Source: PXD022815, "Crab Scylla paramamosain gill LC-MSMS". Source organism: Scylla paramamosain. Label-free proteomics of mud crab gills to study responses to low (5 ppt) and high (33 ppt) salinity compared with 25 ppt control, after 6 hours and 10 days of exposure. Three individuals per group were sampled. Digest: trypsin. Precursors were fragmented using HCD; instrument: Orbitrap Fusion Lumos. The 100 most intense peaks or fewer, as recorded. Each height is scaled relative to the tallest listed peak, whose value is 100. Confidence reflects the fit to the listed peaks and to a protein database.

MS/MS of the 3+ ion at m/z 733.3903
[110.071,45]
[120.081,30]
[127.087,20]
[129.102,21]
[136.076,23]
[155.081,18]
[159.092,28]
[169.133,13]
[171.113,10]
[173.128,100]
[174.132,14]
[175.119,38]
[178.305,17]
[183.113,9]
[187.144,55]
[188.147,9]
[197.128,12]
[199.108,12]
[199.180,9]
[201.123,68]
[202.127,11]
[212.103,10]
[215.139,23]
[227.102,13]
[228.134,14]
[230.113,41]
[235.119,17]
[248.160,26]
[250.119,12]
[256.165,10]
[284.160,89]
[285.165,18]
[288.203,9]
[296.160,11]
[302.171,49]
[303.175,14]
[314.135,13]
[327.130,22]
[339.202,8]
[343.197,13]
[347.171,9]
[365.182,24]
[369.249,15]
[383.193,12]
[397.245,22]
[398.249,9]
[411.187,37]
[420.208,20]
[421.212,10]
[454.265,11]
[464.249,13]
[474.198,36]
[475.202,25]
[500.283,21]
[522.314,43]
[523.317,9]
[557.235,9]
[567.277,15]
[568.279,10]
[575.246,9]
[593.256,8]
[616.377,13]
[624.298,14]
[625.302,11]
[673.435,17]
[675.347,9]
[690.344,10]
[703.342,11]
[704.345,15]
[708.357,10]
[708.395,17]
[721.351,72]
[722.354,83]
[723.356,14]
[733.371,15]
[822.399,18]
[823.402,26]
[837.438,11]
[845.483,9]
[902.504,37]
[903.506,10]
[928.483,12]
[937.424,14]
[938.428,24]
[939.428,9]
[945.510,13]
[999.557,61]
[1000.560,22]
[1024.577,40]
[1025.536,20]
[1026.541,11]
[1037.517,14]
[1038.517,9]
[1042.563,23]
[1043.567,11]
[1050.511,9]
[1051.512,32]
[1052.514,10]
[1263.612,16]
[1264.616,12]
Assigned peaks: no assignments
Matches: unknown
Neutral mass: 2197.149 Da